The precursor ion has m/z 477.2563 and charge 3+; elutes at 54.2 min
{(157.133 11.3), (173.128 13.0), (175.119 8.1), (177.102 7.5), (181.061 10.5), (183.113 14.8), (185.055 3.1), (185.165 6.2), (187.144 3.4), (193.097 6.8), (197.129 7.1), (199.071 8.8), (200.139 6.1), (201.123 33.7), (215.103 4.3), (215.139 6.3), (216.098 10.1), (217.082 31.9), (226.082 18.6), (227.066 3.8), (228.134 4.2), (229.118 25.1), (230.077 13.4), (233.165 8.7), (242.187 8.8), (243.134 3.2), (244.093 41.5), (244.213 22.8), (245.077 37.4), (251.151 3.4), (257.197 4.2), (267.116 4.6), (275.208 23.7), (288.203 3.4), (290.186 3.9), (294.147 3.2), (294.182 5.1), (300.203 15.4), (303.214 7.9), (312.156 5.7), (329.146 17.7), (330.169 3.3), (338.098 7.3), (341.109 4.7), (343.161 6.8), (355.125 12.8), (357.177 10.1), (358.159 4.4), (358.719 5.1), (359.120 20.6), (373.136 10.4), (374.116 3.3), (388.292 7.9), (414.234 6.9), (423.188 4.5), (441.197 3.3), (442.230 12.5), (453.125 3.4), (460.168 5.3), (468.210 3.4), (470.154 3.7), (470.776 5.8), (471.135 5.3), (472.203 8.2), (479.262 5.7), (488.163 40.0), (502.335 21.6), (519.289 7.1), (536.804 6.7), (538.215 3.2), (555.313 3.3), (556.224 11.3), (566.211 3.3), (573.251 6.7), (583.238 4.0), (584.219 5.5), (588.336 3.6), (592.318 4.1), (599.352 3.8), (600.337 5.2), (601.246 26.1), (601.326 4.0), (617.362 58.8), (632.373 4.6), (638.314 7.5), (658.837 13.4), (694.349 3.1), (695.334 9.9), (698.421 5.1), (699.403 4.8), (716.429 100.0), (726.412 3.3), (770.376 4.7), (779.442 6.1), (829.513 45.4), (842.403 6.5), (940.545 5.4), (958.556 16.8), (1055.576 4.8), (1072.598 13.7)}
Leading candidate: IDENEIVDNLKK, near certain
Bond coverage: 10 of 11; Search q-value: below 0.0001; Species: Entamoeba histolytica; Stretches of unproven order: none
Peak assignments: 275.208 (y2); 388.292 (y3); 502.335 (y4); 617.362 (y5); 716.429 (y6); 358.719 (y6++); 829.513 (y7); 958.556 (y8); 1072.598 (y9); 536.804 (y9++); 601.326 (y10++); 658.837 (y11++); 229.118 (b2); 358.159 (b3); 472.203 (b4); 601.246 (b5); 257.197 (y2-H2O); 599.352 (y5-H2O); 600.337 (y5-NH3); 698.421 (y6-H2O); 699.403 (y6-NH3); 940.545 (y8-H2O); 470.776 (y8-H2O++); 1055.576 (y9-NH3); 592.318 (y10-H2O++); 583.238 (b5-H2O); 584.219 (b5-NH3); 201.123 (a2); 330.169 (a3); 573.251 (a5); 200.139 (internal NL-CO); 215.103 (internal VD); 215.139 (internal EI-CO); 216.098 (internal EN-CO); 217.082 (internal DE-CO); 226.082 (internal EN-H2O); 227.066 (internal DE-H2O); 228.134 (internal NL); 230.077 (internal DN); 242.187 (internal LK); 243.134 (internal EI); 244.093 (internal EN); 245.077 (internal DE); 329.146 (internal VDN); 341.109 (internal DEN-H2O); 343.161 (internal DNL); 355.125 (internal ENE-H2O); 357.177 (internal NEI); 359.120 (internal DEN); 373.136 (internal ENE); 442.230 (internal IVDN); 488.163 (internal DENE)

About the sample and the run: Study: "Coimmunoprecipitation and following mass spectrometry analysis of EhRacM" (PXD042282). The sample comes from Entamoeba histolytica HM-1:IMSS. Sample conditions: strain: HM-1:IMSS; material: trophozoites; genotype: empty vector (pEhEx-HA mock); treatment: DSP crosslinking; medium: BIS medium; extract: anti-HA co-immunoprecipitation eluate. Digestion of the proteins employed trypsin. Instrument used: Orbitrap Fusion Lumos.